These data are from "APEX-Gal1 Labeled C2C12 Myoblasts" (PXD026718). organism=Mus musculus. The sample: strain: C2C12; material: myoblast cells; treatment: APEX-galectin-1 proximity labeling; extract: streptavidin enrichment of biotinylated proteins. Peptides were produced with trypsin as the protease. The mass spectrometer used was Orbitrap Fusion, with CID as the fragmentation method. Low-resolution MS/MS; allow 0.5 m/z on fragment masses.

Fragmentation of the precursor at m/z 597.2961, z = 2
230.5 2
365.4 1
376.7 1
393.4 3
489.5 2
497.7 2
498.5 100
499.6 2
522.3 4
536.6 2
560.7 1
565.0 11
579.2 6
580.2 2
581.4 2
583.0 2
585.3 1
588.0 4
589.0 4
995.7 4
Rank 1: VVPDSC(+57.02)C(+57.02)K(+229.16)
ID confidence: medium
Labelled peaks:
  393.4 b4-18
  489.5 y6-18^2
  498.5 b5
  499.6 b5 M+1
  536.6 y2
  995.7 y6